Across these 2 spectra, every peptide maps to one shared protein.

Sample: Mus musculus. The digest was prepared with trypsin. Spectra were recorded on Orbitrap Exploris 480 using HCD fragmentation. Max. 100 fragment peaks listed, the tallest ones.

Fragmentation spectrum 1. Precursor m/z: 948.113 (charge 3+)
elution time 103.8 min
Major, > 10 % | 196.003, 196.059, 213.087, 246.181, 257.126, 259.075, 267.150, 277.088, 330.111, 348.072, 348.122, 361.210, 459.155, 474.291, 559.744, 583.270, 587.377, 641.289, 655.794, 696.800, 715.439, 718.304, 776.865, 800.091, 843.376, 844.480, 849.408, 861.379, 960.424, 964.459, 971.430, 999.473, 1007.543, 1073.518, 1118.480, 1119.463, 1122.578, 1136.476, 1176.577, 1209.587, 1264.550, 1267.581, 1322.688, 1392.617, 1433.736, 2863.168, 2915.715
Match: EM[Oxidation]AEIRDQM[Oxidation]QQQLSDYEQLLDVK (0.99)
Fragment ions: 213.087 b2-CH4SO, 246.181 y2, 257.126 internal QQ, 259.075 b2-H2O, 277.088 b2, 330.111 b3-H2O, 348.122 b3, 361.210 y3, 459.155 b4-H2O, 474.291 y4, 559.744 b9-H2O 2+, 587.377 y5, 696.800 b11 2+, 715.439 y6, 843.376 b7-H2O, 844.480 y7, 861.379 b7, 971.430 b8-H2O, 1007.543 y8, 1118.480 b9-H2O, 1119.463 b9-NH3, 1122.578 y9, 1136.476 b9, 1209.587 y10, 1264.550 b10, 1322.688 y11, 1433.736 y12-NH3

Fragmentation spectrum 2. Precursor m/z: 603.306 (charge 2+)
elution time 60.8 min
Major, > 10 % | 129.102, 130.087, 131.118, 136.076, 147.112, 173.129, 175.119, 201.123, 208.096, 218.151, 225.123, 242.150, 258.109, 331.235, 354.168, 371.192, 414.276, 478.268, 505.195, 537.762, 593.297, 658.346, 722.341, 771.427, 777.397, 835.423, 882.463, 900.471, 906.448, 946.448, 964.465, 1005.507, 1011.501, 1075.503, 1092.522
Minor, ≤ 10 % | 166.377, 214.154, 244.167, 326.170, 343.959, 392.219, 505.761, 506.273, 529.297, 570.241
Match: IQELEDM[Oxidation]LAK (0.99)
Fragment ions: 129.102 y1-H2O, 130.087 y1-NH3, 147.112 y1, 201.123 y2-NH3, 214.154 a2, 218.151 y2, 225.123 b2-NH3, 242.150 b2, 258.109 internal QE, 331.235 y3, 354.168 b3-NH3, 371.192 b3, 478.268 y4, 505.195 internal LEDM[Oxidation], 529.297 y5-CH4SO, 537.762 y9-H2O 2+, 593.297 y5, 722.341 y6, 771.427 y7-CH4SO, 835.423 y7, 900.471 y8-CH4SO, 946.448 y8-H2O, 964.465 y8, 1075.503 y9-NH3, 1092.522 y9

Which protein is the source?
Lamin-B1 (Lmnb1, P14733).

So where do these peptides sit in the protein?
IQELEDMLAK (322-331), EMAEIRDQMQQQLSDYEQLLDVK (346-368).

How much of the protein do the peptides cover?
That is 33 of 588 residues, so 6%.